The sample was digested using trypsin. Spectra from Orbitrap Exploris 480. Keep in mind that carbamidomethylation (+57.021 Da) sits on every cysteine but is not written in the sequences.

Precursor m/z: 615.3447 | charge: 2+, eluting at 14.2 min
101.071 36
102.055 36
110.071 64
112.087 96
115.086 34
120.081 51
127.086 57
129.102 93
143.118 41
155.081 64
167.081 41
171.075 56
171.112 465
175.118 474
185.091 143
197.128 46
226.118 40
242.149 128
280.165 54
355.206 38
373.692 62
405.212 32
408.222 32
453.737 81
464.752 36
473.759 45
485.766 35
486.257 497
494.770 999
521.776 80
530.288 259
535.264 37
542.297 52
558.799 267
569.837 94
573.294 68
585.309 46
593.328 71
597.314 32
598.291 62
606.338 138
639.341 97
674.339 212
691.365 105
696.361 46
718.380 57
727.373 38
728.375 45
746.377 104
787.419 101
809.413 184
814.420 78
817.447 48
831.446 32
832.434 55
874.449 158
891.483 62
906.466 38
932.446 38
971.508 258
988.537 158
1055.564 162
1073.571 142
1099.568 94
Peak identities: 175.118 = y(1) +R, 691.365 = y(5), 891.483 = y(7) +SI, 988.537 = y(8) +P, 494.770 = y(8)^2+, 530.288 = y(9)^2+ +A, 558.799 = y(10)^2+ +G, 171.112 = b(2) +LG, 242.149 = b(3) +A, 1055.564 = b(10), 573.294 = y(4)-17, 674.339 = y(5)-17, 787.419 = y(6)-17, 874.449 = y(7)-17, 971.508 = y(8)-17, 485.766 = y(8)-18^2+, 486.257 = y(8)-17^2+, 521.776 = y(9)-17^2+, 1099.568 = y(10)-17, 408.222 = b(5)-18, 143.118 = a(2), 606.338 = prec-18^2+, 167.081 = internal PS-18, 185.091 = internal PS, 226.118 = internal GAP, 112.087 = imm(R-17)
Peptide call: LGAPSITCVRR, 99%
Monoisotopic mass: 1228.6710 Da
Error: +3.1 ppm
Explained intensity: 69%